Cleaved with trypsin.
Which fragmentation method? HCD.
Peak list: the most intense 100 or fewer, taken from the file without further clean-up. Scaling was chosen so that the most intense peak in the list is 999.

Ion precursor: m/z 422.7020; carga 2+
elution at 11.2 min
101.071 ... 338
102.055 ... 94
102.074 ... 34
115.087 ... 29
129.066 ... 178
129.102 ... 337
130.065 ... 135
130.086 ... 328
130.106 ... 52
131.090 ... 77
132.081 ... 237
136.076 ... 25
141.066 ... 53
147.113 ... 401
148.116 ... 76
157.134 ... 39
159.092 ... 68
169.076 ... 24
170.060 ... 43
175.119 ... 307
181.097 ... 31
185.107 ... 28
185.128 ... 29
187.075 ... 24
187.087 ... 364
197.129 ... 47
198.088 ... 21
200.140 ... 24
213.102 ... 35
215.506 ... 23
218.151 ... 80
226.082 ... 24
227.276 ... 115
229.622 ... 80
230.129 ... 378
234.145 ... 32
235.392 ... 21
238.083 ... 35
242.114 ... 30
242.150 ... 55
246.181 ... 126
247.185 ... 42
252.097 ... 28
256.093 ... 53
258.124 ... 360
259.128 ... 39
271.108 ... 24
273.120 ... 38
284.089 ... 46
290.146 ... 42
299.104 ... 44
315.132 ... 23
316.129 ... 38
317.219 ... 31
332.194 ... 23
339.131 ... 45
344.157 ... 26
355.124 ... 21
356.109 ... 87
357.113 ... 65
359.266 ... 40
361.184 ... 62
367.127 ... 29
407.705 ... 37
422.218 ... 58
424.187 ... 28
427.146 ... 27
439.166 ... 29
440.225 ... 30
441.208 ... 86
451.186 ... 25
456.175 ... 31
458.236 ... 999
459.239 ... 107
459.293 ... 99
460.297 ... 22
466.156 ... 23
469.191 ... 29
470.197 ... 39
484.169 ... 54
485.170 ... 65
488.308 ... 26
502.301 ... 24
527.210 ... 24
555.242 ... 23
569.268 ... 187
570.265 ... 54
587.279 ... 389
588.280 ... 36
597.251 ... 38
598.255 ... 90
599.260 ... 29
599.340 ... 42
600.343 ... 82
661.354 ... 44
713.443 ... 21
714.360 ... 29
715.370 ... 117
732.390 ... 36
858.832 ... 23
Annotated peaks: 102.055 imm(E); 159.092 imm(W); 175.119 y1; 229.622 y4++; 230.129 a2; 258.124 b2; 259.128 b2 M+1; 273.120 y2-NH3; 290.146 y2; 344.157 y3-NH3; 361.184 y3; 440.225 y4-H2O; 441.208 y4-NH3; 458.236 y4; 459.239 y4 M+1; 569.268 y5-H2O; 587.279 y5; 588.280 y5 M+1
Candidate peptides:
  AWEPADR: confident, 98%
Molecular formula: C37H53N11O12
Theoretical neutral mass: 843.3875 Da
Bond coverage: 5 of 6
Peptide ends: one end was not made by the enzyme